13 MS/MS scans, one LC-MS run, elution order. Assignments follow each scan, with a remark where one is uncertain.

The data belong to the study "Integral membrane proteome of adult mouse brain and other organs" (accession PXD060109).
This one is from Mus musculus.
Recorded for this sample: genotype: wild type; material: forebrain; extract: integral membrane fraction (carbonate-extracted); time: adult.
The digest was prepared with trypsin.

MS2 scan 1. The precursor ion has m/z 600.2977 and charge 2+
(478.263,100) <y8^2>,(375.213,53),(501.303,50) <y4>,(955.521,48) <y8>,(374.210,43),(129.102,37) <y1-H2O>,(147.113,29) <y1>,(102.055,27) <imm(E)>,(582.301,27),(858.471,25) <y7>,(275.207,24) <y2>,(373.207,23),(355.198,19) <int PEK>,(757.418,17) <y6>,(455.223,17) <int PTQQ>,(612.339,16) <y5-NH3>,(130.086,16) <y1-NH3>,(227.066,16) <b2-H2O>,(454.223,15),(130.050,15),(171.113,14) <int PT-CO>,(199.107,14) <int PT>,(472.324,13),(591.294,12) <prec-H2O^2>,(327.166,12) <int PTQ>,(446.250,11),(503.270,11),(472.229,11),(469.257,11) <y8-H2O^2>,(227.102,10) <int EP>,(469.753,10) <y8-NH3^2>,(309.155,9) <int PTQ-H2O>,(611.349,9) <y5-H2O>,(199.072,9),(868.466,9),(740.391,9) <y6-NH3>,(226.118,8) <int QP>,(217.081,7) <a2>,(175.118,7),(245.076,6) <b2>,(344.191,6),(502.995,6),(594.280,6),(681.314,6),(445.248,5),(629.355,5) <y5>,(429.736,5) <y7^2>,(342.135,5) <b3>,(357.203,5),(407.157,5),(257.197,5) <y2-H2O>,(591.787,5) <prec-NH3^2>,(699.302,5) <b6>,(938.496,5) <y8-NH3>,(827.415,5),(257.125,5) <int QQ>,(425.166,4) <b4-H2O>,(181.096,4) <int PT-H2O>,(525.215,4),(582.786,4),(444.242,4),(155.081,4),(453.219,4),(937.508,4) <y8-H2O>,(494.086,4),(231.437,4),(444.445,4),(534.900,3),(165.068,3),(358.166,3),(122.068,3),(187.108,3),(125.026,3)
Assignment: (fo)-SEPTQQPEKK (0.75); or S(fo)EPTQQPEKK (0.10)
Same sequence; the site is what is uncertain.

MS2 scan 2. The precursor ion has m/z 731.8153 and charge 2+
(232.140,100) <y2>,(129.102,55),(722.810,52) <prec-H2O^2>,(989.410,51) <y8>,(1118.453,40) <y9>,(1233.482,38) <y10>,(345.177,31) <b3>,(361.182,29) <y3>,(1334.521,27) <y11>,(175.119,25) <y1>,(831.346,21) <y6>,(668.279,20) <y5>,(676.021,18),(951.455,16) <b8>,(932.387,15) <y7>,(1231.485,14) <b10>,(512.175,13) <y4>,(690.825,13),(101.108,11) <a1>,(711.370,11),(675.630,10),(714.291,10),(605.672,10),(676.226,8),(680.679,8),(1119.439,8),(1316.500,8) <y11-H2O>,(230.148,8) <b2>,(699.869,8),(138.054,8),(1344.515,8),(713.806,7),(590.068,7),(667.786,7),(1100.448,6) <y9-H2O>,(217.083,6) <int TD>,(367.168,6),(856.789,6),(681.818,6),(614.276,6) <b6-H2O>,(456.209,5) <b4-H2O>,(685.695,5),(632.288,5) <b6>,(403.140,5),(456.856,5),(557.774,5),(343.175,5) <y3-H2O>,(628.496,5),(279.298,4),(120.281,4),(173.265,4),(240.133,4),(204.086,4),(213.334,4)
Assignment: KTDEGTYRC(triox)EGR (0.90)

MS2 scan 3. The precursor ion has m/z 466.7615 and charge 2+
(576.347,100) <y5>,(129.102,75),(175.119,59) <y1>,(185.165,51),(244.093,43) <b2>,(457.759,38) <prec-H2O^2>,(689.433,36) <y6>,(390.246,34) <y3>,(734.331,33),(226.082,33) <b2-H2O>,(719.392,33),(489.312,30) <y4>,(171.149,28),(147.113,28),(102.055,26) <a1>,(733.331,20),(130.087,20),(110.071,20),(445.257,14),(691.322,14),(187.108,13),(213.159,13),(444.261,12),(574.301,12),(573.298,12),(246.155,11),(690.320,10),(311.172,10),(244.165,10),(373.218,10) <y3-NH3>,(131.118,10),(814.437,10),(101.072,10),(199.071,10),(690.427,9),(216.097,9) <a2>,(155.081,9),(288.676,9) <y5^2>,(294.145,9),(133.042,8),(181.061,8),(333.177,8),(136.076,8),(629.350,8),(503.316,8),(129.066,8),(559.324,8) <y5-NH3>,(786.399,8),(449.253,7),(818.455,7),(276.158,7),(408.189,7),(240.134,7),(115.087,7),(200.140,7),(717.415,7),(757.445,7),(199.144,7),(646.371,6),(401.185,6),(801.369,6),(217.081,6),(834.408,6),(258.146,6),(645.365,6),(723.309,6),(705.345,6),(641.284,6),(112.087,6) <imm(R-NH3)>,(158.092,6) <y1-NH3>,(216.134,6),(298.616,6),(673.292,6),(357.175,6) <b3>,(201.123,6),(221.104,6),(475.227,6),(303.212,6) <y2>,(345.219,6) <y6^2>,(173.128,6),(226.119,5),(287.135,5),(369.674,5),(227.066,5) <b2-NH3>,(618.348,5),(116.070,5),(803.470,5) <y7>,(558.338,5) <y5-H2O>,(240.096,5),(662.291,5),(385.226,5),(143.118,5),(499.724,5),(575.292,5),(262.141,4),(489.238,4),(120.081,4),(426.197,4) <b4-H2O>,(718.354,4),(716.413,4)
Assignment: ENISVSKR (0.99)

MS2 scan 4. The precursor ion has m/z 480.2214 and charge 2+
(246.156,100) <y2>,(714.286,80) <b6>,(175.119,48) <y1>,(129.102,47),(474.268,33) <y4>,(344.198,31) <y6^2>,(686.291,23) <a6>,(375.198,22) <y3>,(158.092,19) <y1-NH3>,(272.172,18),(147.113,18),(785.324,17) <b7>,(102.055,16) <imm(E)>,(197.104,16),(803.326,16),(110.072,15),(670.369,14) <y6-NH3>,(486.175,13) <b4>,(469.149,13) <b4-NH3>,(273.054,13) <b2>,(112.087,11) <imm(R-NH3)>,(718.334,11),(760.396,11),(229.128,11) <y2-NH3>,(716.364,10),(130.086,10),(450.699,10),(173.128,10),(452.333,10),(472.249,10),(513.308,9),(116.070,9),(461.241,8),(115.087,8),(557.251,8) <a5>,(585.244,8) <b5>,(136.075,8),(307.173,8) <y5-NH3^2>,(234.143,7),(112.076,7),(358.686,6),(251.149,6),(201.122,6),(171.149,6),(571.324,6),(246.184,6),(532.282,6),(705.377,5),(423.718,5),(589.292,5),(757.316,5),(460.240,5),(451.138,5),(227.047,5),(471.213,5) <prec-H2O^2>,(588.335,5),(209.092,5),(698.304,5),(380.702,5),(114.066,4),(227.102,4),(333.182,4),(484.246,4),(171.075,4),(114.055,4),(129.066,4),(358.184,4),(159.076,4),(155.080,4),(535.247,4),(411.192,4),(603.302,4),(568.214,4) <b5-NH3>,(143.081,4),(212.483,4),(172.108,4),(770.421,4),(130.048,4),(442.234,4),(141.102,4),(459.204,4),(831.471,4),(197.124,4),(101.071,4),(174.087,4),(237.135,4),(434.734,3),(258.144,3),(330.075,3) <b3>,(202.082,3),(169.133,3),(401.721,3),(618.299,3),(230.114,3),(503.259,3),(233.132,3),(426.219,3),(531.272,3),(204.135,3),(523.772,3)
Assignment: C(pyrocam)EGRVEAR (0.75); or another sequence or form (0.25)

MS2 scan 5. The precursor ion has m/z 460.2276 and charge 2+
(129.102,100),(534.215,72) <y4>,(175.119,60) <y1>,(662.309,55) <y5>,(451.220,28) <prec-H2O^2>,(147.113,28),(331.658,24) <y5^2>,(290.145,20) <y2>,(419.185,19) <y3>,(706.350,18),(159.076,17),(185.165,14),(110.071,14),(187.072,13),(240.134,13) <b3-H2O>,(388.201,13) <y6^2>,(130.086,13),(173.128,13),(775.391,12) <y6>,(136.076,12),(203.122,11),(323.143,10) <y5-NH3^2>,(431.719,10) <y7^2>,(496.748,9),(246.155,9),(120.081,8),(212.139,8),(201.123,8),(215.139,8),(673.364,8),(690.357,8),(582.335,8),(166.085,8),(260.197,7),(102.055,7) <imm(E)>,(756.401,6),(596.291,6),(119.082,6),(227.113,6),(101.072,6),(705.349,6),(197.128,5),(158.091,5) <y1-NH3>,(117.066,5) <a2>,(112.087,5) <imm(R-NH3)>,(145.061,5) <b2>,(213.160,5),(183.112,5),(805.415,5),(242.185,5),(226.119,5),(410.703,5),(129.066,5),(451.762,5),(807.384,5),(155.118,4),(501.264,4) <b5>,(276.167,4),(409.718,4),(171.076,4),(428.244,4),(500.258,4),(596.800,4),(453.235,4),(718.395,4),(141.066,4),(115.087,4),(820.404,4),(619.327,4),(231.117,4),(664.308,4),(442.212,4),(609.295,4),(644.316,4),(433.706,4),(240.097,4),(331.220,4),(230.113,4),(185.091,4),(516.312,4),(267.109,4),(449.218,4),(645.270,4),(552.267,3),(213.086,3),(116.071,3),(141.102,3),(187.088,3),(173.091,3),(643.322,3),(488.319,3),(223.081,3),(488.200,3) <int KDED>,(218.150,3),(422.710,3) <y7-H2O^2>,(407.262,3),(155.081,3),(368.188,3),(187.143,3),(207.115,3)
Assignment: GSLKDEDR (0.99)

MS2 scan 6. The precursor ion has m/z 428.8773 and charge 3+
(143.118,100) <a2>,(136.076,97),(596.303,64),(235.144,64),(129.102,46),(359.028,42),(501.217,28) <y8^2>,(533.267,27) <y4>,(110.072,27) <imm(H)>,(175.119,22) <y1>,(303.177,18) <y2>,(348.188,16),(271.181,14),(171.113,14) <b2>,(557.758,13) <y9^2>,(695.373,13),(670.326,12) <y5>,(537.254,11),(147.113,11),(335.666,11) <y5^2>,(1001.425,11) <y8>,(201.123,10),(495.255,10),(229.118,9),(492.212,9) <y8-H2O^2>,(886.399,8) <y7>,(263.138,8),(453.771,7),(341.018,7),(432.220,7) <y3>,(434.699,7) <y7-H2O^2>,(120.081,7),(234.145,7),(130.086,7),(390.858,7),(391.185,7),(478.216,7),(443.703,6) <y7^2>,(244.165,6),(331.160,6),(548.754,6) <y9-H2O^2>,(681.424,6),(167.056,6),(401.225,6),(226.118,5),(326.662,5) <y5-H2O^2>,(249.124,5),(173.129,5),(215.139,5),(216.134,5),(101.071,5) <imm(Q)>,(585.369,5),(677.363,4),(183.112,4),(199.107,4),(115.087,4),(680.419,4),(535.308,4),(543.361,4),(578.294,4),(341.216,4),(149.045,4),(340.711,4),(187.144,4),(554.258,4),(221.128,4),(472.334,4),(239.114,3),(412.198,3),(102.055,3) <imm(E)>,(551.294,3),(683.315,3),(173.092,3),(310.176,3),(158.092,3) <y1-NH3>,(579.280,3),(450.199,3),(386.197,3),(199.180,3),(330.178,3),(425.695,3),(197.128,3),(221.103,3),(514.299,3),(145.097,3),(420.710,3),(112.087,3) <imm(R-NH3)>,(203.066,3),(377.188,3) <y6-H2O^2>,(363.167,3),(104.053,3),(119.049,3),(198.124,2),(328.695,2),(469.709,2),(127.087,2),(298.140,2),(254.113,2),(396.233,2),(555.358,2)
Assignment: GIIDS(fo)THTEQR (0.70); or GIIDST(fo)HTEQR (0.15)
Same sequence; the site is what is uncertain.

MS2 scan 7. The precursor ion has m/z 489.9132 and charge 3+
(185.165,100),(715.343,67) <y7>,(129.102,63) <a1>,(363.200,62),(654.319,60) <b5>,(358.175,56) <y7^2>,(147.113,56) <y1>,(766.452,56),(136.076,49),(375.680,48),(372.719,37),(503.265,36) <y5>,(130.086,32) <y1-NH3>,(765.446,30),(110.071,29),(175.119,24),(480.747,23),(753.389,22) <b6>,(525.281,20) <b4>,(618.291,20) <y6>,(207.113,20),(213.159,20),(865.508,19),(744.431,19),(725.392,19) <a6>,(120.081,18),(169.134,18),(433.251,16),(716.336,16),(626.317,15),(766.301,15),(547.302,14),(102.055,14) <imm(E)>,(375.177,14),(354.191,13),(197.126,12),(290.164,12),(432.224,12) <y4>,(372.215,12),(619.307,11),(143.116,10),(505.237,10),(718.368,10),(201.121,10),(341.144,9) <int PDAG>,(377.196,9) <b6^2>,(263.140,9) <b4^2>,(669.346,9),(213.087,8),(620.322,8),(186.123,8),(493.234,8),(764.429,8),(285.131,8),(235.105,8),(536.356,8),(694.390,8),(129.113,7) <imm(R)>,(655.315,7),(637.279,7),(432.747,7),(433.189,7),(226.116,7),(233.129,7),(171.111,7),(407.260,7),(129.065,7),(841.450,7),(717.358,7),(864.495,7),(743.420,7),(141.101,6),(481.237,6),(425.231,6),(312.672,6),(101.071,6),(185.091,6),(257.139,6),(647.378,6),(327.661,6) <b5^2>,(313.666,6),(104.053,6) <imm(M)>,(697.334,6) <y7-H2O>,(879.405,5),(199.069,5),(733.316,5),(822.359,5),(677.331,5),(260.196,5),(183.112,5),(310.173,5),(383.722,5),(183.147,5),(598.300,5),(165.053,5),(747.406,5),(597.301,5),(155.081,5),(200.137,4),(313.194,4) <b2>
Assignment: K(fo)RPDEVPDAGPMK (0.80); or (fo)-KRPDEVPDAGPMK (0.10)
Same sequence; the site is what is uncertain.

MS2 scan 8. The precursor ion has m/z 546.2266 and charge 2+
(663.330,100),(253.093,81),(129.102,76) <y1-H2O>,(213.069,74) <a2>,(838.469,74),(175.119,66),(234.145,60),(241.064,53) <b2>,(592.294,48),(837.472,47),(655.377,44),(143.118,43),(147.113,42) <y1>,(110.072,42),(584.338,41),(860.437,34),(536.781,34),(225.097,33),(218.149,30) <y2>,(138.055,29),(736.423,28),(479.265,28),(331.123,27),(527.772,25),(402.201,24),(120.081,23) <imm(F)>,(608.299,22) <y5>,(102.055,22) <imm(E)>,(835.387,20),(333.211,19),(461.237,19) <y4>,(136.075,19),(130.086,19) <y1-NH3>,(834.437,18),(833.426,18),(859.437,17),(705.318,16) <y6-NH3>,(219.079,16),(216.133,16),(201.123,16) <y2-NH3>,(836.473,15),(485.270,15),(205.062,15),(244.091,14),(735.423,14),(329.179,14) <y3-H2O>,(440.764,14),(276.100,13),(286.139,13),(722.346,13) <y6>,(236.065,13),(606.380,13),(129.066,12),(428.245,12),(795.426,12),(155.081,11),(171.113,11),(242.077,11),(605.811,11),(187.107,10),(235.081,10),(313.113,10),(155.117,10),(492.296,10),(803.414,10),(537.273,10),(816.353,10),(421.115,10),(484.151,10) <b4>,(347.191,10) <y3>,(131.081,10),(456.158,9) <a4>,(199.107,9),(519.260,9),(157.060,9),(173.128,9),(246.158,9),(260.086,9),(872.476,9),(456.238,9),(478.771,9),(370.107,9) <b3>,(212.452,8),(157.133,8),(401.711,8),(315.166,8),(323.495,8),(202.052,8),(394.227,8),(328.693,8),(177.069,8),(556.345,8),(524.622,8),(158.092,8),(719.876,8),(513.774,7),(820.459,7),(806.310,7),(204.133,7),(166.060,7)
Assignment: C(pyrocam)PENFNEAK (0.75); or another sequence or form (0.25)

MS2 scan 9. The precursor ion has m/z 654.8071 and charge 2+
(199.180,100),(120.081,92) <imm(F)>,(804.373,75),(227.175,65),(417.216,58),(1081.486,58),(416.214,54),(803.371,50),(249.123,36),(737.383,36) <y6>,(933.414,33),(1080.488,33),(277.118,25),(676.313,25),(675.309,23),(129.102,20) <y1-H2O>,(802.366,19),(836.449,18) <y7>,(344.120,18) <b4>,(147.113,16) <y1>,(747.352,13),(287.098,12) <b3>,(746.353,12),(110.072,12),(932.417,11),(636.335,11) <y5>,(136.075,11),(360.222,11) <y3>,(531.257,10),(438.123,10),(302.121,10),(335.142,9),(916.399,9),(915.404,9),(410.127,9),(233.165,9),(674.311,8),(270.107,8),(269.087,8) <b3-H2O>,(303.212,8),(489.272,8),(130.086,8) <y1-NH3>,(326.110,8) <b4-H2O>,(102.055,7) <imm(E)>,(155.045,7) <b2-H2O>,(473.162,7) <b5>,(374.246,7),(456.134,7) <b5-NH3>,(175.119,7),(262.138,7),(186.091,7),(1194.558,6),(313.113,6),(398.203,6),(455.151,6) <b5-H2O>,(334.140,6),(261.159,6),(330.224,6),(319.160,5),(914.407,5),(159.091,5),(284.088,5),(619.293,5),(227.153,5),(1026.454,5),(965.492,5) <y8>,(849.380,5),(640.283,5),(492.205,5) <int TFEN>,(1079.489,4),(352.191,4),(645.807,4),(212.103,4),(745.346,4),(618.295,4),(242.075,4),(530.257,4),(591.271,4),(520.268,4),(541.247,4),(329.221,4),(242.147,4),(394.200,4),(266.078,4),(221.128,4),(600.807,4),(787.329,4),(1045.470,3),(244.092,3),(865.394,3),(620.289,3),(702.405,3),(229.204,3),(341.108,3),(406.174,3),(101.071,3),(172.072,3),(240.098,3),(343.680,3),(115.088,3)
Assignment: (fo)-SGNGEVTFENVK (0.45); or S(fo)GNGEVTFENVK (0.35); or another sequence or form (0.20)
Same sequence; the site is what is uncertain.

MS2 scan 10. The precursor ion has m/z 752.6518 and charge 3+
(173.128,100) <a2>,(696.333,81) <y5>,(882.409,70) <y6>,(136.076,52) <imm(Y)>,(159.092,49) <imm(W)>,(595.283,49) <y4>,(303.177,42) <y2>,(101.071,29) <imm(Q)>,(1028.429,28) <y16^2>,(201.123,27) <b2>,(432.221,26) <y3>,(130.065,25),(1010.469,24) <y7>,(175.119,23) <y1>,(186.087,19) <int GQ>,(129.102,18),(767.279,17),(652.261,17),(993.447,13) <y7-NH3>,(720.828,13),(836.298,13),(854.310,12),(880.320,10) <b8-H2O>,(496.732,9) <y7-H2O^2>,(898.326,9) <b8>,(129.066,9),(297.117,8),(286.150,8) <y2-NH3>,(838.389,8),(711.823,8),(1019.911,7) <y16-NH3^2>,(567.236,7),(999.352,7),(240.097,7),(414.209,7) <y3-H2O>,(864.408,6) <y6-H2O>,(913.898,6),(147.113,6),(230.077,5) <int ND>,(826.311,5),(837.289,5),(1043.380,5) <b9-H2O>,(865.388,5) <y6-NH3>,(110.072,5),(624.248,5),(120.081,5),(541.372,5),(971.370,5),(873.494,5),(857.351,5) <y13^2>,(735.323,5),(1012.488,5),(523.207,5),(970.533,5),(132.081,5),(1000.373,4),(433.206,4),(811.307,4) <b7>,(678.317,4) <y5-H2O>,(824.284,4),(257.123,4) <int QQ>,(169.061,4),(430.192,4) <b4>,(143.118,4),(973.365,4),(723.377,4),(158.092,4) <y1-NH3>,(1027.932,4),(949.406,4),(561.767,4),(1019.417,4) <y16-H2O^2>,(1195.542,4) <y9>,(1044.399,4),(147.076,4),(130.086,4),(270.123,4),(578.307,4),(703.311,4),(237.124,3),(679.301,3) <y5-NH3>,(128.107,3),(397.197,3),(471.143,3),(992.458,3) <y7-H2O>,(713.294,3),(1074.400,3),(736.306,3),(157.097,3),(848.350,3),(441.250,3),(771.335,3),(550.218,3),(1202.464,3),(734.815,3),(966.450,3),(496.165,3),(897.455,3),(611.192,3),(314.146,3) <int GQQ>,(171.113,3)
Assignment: TVNDLEDSYGQQWTYEQR + an aluminium ion in place of three protons (+23.958 Da) (site open) (0.90)

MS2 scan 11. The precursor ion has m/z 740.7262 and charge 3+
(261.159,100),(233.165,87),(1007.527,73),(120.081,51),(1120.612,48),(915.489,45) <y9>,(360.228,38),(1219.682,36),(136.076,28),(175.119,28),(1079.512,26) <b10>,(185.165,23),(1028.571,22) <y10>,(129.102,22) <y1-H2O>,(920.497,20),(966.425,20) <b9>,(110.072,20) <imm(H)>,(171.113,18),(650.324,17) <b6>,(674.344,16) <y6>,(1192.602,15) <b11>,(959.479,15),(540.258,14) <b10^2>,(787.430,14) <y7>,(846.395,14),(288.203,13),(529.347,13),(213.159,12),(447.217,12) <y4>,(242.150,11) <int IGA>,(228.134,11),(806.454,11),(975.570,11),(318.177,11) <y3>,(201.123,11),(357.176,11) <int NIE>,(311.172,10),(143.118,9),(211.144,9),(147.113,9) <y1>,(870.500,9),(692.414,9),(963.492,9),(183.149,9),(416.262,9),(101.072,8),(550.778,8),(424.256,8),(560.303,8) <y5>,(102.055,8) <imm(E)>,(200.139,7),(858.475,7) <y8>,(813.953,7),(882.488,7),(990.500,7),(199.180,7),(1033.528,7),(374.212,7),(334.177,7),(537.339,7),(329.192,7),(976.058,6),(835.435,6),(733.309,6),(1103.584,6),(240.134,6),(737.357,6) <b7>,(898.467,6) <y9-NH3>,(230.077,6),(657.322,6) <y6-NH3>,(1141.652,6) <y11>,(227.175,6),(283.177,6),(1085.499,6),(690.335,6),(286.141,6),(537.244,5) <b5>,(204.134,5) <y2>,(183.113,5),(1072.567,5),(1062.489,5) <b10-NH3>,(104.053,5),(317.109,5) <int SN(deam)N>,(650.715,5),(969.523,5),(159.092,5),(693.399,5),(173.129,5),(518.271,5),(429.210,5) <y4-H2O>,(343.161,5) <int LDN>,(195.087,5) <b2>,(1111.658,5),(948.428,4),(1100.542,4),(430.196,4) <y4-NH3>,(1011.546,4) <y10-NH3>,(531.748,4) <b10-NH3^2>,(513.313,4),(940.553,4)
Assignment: GHLDNISN(deam)NLLIGAINIENGK (0.55); or GHLDNISNN(deam)LLIGAINIENGK (0.40)
Same sequence; the site is what is uncertain.

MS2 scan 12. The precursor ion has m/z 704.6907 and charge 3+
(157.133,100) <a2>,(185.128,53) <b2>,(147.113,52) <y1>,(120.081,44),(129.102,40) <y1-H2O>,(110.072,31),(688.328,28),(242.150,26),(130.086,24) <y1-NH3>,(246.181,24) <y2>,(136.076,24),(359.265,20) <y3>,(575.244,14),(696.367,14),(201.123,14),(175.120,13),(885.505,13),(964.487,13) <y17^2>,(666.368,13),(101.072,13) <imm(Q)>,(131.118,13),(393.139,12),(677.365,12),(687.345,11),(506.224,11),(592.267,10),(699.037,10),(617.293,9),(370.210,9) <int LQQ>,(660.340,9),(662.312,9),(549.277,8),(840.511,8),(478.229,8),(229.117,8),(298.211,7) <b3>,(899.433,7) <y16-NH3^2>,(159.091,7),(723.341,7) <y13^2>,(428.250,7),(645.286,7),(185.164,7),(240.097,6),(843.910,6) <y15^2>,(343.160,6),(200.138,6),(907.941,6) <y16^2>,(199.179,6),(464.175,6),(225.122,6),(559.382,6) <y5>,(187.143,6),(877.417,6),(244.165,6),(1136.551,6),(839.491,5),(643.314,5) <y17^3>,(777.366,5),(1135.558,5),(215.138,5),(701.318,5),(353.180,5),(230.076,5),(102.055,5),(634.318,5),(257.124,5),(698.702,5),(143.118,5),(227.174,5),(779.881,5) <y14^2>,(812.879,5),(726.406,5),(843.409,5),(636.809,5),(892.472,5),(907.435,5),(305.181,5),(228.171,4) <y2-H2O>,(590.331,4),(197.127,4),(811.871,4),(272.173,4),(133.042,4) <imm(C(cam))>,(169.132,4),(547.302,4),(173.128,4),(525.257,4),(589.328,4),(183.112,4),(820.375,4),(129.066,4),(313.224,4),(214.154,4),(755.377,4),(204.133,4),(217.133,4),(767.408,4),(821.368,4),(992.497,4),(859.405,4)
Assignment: AILQQLGLNSTC(cam)DDSILVK plus an aluminium ion in place of three protons (+23.958 Da), site not determined (0.90)

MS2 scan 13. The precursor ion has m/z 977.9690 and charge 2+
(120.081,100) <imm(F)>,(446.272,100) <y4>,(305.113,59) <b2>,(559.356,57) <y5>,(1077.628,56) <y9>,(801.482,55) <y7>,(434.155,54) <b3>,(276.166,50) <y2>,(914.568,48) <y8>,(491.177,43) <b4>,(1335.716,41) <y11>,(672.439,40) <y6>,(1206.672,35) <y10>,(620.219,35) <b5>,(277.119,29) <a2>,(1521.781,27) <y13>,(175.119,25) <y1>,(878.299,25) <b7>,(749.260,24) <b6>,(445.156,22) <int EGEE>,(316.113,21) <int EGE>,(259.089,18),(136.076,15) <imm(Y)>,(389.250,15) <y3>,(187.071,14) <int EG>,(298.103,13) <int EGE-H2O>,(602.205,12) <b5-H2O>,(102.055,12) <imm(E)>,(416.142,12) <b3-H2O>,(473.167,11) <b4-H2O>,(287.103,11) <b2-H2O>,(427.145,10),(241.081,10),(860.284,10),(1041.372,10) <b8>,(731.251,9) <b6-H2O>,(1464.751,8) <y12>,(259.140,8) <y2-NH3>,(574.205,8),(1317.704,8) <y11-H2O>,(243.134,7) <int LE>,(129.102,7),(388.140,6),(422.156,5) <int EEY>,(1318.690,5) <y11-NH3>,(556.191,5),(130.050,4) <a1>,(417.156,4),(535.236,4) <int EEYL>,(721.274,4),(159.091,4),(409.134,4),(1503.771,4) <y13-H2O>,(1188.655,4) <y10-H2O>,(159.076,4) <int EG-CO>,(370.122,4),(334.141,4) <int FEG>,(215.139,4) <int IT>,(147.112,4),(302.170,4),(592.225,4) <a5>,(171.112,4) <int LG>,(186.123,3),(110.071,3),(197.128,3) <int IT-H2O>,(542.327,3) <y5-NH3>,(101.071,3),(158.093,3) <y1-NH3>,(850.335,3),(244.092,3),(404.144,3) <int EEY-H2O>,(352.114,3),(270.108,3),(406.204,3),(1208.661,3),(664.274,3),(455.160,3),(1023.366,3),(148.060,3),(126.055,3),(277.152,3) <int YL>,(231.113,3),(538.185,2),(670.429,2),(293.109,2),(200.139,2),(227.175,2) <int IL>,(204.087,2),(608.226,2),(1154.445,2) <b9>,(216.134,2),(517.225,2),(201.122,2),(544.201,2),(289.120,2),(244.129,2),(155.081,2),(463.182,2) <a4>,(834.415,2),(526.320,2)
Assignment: (fo)-EFEGEEEYLEILGITR (0.90)